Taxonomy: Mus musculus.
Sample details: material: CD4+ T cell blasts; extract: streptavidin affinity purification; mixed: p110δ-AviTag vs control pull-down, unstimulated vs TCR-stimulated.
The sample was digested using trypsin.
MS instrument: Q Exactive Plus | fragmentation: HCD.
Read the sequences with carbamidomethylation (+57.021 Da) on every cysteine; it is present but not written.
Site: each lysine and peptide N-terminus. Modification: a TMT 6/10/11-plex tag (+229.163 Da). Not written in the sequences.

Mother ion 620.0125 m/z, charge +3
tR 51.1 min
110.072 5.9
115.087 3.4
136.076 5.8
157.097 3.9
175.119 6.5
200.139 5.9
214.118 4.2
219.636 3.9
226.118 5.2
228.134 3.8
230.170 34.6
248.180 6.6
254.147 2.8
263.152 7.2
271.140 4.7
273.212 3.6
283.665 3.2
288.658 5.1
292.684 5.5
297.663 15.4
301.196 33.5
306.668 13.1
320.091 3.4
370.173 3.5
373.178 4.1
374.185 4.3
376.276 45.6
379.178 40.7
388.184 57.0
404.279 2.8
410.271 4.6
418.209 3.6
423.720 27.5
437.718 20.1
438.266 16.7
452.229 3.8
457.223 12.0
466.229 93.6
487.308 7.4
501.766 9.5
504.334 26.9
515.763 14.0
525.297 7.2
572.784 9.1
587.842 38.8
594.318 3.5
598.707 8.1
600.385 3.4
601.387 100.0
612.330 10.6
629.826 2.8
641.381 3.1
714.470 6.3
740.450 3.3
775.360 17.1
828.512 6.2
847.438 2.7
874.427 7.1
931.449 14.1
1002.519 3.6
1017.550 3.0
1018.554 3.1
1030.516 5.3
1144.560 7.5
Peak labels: 110.072 is immonium H, 157.097 is internal VG, 200.139 is internal NL-CO, 214.118 is internal VN, 219.636 is b2^2, 226.118 is internal PQ, 228.134 is internal NL, 230.170 is intact tag, 254.147 is b3-H2O^2, 263.152 is b3^2, 271.140 is internal GVN, 273.212 is a1, 292.684 is y3-NH3^2, 297.663 is b4-H2O^2, 301.196 is y3^2, 306.668 is b4^2, 376.276 is y1, 379.178 is b5-H2O^2, 388.184 is b5^2, 410.271 is a2, 437.718 is b6^2, 438.266 is b2, 457.223 is b7-H2O^2, 466.229 is b7^2, 487.308 is y2-NH3, 504.334 is y2, 515.763 is b8^2, 525.297 is b3, 572.784 is b9^2, 594.318 is b4-H2O, 601.387 is y3, 612.330 is b4, 714.470 is y4, 775.360 is b5, 828.512 is y5, 874.427 is b6, 931.449 is b7, 1002.519 is a8, 1030.516 is b8, 1144.560 is b9
Candidate: AHSSM(diox)VGVNLPQK (prob. 0.90)
Mods: dioxidation on M5 | Calculated monoisotopic mass: 1857.0184 Da | Mass error: -1.5 ppm | Intensity explained: 81% | Cleavages seen: 11 of 12 | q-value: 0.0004 | Species: Mus musculus | Precursor neutral mass: 1857.016 Da